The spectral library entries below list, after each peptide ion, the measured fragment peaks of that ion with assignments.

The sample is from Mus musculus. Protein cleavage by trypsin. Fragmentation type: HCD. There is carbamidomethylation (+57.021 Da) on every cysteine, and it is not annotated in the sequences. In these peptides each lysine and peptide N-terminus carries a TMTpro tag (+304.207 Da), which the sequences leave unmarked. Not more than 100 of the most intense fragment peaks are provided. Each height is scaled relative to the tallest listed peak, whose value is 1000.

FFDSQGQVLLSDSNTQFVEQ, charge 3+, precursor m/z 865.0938
120.081: I = 348 [immonium F]
147.076: I = 881 [y1]
169.061: I = 56
183.113: I = 56
186.087: I = 237 [int(QG)]
195.077: I = 60
198.087: I = 90 [int(SQ-H2O)]
199.180: I = 51 [int(LL-CO)]
200.140: I = 61 [int(QV-CO)]
203.066: I = 64 [int(DS)]
212.103: I = 75 [int(TQ-H2O)]
213.087: I = 61
216.098: I = 199 [int(SQ)]
219.149: I = 115 [int(FV-CO)]
223.071: I = 205
227.175: I = 48 [int(LL)]
228.134: I = 55 [int(QV)]
229.118: I = 75 [int(VE)]
230.113: I = 129 [int(TQ)]
240.098: I = 273
241.082: I = 500
247.144: I = 60 [int(FV)]
258.108: I = 1000 [y2-H2O]
263.103: I = 51 [int(FD)]
276.119: I = 271 [y2]
276.134: I = 66 [int(QF)]
285.156: I = 75 [int(GQV)]
303.130: I = 58 [int(SNT)]
313.115: I = 60
314.146: I = 76 [int(QGQ)]
357.693: I = 89
375.203: I = 73 [int(QFV)]
377.182: I = 68 [int(TQF)]
384.151: I = 82
392.203: I = 121
400.147: I = 56
400.717: I = 87
401.208: I = 98
409.720: I = 54
418.156: I = 47 [int(DSNT)]
451.320: I = 80
452.283: I = 373 [b1]
456.233: I = 157
465.238: I = 139
465.336: I = 88
484.743: I = 72
487.178: I = 101
493.748: I = 259
502.263: I = 166
504.246: I = 56 [y4-H2O]
505.189: I = 94
522.256: I = 51 [y4]
522.358: I = 58
536.372: I = 149
540.260: I = 117
548.772: I = 94
557.777: I = 185
578.256: I = 59
599.351: I = 413 [b2]
607.312: I = 511
615.236: I = 54
618.272: I = 51
633.247: I = 96
663.854: I = 91
677.325: I = 51
707.436: I = 80
714.378: I = 964 [b3]
721.453: I = 134
743.862: I = 84
762.305: I = 88
763.292: I = 83
780.318: I = 114
783.400: I = 89 [b4-H2O]
801.411: I = 396 [b4]
818.440: I = 55
834.537: I = 81
845.415: I = 68
861.373: I = 54
862.361: I = 84
875.391: I = 70
879.390: I = 66
911.459: I = 92 [b5-H2O]
929.468: I = 485 [b5]
944.482: I = 73
958.469: I = 52
986.491: I = 344 [b6]
1003.515: I = 72
1006.486: I = 62
1057.569: I = 47
1086.552: I = 79 [a7]
1105.553: I = 52
1114.549: I = 833 [b7]
1185.620: I = 50 [a8]
1186.614: I = 50 [a8 isotope]
1213.617: I = 621 [b8]
1326.703: I = 481 [b9]
1439.788: I = 333 [b10]
1527.832: I = 49
1641.849: I = 96 [b12]
1729.870: I = 47
Conf.: confident, 99%

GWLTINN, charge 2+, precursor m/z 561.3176
120.081: I = 19
143.045: I = 12
155.162: I = 16
159.092: I = 17 [immonium W]
160.179: I = 12
169.134: I = 15
171.040: I = 20
175.119: I = 10
184.072: I = 13
185.056: I = 32
187.144: I = 148 [int(LT-CO)]
188.066: I = 83
195.040: I = 50
197.128: I = 36 [int(LT-H2O)]
198.128: I = 12
200.139: I = 13 [int(IN-CO)]
202.082: I = 23
210.127: I = 10
211.107: I = 15
212.066: I = 108
213.050: I = 161
215.139: I = 60 [int(LT)]
228.134: I = 105 [int(IN)]
229.093: I = 80 [y2-H2O]
230.077: I = 313 [y2-NH3]
230.170: I = 16
233.180: I = 11
247.104: I = 431 [y2]
260.664: I = 11
274.661: I = 14
305.215: I = 17 [cleaved tag]
317.206: I = 42
326.134: I = 14
329.182: I = 26 [int(TIN)]
330.166: I = 22
343.161: I = 54 [y3-NH3]
358.725: I = 17
360.187: I = 32 [y3]
362.235: I = 95 [b1]
372.722: I = 148
381.727: I = 70
415.267: I = 95
429.264: I = 11
444.208: I = 15 [y4-NH3]
451.320: I = 25
486.286: I = 11
486.777: I = 14
520.321: I = 99 [a2]
532.341: I = 23
548.315: I = 459 [b2]
564.405: I = 10
633.404: I = 92 [a3]
660.401: I = 11
661.399: I = 616 [b3]
718.416: I = 126
718.460: I = 25
734.452: I = 66 [a4]
744.436: I = 752 [b4-H2O]
761.445: I = 14
762.447: I = 1000 [b4]
803.513: I = 14
829.526: I = 19
831.504: I = 36
847.536: I = 75 [a5]
857.520: I = 197 [b5-H2O]
875.531: I = 246 [b5]
938.444: I = 11
961.576: I = 16 [a6]
989.573: I = 81 [b6]
990.558: I = 37
Conf.: confident, 99%

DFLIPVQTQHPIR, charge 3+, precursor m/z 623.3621
120.081: I = 23 [immonium F]
169.134: I = 187 [int(PV-CO)]
175.119: I = 65 [y1]
183.149: I = 11
197.128: I = 72 [int(PV)]
212.103: I = 11 [int(QT-H2O)]
214.155: I = 12
230.114: I = 11 [int(QT)]
261.661: I = 20 [y4^2]
325.187: I = 78 [int(PVQ)]
368.229: I = 16 [y3-NH3]
376.214: I = 11 [y6^2]
385.256: I = 160 [y3]
408.224: I = 12
420.241: I = 124 [b1]
426.235: I = 16 [int(PVQT)]
431.238: I = 38 [y7-H2O^2]
431.730: I = 33 [y7-NH3^2]
440.244: I = 30 [y7^2]
451.321: I = 13
489.778: I = 24 [y8^2]
505.288: I = 10 [y4-NH3]
522.315: I = 109 [y4]
529.299: I = 27 [y9-H2O^2]
529.791: I = 33 [y9-NH3^2]
538.304: I = 326 [y9^2]
539.315: I = 33 [a2]
554.294: I = 19 [int(PVQTQ)]
566.306: I = 23
567.310: I = 417 [b2]
594.847: I = 19 [y10^2]
650.373: I = 74 [y5]
652.399: I = 99 [a3]
663.357: I = 16
679.391: I = 51
680.393: I = 1000 [b3]
691.352: I = 46 [int(PVQTQH)]
751.421: I = 236 [y6]
765.484: I = 62 [a4]
792.475: I = 31
793.478: I = 630 [b4]
861.469: I = 22 [y7-H2O]
862.454: I = 53 [y7-NH3]
879.479: I = 360 [y7]
901.488: I = 17
961.522: I = 11 [y8-NH3]
978.548: I = 146 [y8]
989.599: I = 35 [b6]
1057.590: I = 27 [y9-H2O]
1058.575: I = 54 [y9-NH3]
1075.599: I = 901 [y9]
1188.686: I = 22 [y10]
Conf.: confident, 99%

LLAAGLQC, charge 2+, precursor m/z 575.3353
120.081: I = 28
136.076: I = 11
143.118: I = 54 [int(GL-CO)]
162.022: I = 85
171.113: I = 20 [int(GL)]
175.119: I = 10
179.048: I = 401 [y1]
181.061: I = 70
230.170: I = 19
242.150: I = 53 [int(LQ)]
244.075: I = 30
272.070: I = 18
289.096: I = 289 [y2-H2O]
290.080: I = 303 [y2-NH3]
299.171: I = 19 [int(GLQ)]
301.712: I = 20
305.214: I = 30 [cleaved tag]
307.107: I = 110 [y2]
337.232: I = 54
351.257: I = 14
365.743: I = 29
370.208: I = 11 [int(AGLQ)]
390.303: I = 43 [a1]
402.267: I = 20
418.298: I = 155 [b1]
451.320: I = 62
503.387: I = 10 [a2]
515.350: I = 10
531.383: I = 183 [b2]
547.342: I = 12
564.403: I = 16
565.364: I = 20
566.329: I = 17 [precursor-H2O^2]
602.419: I = 326 [b3]
645.462: I = 17 [a4]
673.456: I = 251 [b4]
730.478: I = 1000 [b5]
748.525: I = 23
815.566: I = 119 [a6]
843.562: I = 348 [b6]
860.588: I = 36
943.627: I = 32 [a7]
971.620: I = 140 [b7]
Conf.: confident, 99%